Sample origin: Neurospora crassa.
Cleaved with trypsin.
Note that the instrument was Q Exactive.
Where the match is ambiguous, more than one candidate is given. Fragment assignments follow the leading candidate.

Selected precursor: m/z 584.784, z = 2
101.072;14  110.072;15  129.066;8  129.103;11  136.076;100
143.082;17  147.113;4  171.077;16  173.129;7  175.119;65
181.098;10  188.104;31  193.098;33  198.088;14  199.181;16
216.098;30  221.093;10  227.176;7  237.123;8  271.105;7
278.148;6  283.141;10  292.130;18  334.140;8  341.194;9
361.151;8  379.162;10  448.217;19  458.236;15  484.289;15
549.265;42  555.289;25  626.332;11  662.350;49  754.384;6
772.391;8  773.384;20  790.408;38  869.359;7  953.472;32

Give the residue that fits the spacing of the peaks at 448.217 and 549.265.
The distance between the peaks is 101.048, which fits the residue mass of threonine (T), 101.048.

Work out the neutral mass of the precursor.
(m/z − 1.00728) × 2 = 1167.553 Da.

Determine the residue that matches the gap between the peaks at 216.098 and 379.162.
The interval measures 163.064 and matches tyrosine (Y), residue mass 163.063.

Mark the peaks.
  175.12 y1 +R
  448.22 y4 +SAD
  549.27 y5 +T
  662.35 y6 +L
  790.41 y7 +Q
  953.47 y8 +Y
  216.10 b2 +NT
  379.16 b3 +Y
  772.39 y7-H2O
  773.38 y7-NH3
  198.09 b2-H2O
  361.15 b3-H2O
  188.10 a2
  292.13 int. YQ
  101.07 imm Q
  136.08 imm Y

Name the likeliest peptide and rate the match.
1. NTYQLTSADR, probability 99%

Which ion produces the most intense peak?
Peak m/z 136.076 -> imm Y: the immonium ion of tyrosine.

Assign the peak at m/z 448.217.
m/z 448.217 is y4: the last 4 residues (SADR), charge 1+.

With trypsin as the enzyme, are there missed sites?
No missed sites.

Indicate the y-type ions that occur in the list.
y1, y4, y5, y6, y7 and y8.